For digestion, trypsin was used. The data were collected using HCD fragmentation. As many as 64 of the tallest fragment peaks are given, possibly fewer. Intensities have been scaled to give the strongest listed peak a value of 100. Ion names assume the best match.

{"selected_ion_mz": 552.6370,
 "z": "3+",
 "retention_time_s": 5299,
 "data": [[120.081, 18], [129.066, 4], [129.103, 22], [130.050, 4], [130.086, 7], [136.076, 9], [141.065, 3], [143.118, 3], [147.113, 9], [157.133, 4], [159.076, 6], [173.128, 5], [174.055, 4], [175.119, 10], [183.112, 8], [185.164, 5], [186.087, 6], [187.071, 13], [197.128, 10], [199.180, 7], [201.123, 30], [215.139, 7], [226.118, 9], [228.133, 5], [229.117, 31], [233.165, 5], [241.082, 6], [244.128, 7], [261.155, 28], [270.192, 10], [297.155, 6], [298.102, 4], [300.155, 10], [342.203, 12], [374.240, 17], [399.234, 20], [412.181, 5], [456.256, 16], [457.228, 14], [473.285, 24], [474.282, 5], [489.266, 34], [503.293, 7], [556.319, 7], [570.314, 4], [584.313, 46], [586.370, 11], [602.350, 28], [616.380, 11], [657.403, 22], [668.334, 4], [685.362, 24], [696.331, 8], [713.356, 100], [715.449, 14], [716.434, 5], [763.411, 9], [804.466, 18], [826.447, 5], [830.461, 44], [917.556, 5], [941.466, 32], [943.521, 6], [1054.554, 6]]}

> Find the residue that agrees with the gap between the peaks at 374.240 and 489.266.
gap=115.026; residue=aspartate (D); residue mass=115.027

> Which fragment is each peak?
147.113 [y(1) +K] | 261.155 [y(2) +N] | 374.240 [y(3) +L] | 489.266 [y(4) +D] | 602.350 [y(5) +I] | 830.461 [y(7) +DL] | 270.192 [b(2) +RL] | 399.234 [b(3) +E] | 456.256 [b(4) +G] | 584.313 [b(5) +Q] | 713.356 [b(6) +E] | 826.447 [b(7) +I] | 941.466 [b(8) +D] | 1054.554 [b(9) +L] | 129.103 [y(1)-H2O] | 130.086 [y(1)-NH3] | 244.128 [y(2)-NH3] | 696.331 [b(6)-NH3] | 556.319 [a(5)] | 685.362 [a(6)] | 186.087 [internal GQ] | 201.123 [internal ID-CO] | 228.133 [internal LN] | 229.117 [internal ID] | 342.203 [internal IDL] | 457.228 [internal DLID]

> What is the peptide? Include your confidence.
RLEGQEIDLIDLNK
Probability correct: 99%
Other possibilities: none
Probable second peptide in the scan: GELFAIQVAR (2+, m/z 552.31): 175.119 [y(1)] | 187.071 [b(2)] | 300.155 [b(3)] | 473.285 [y(4)] | 586.370 [y(5)] | 657.403 [y(6)] | 804.466 [y(7)] | 917.556 [y(8)]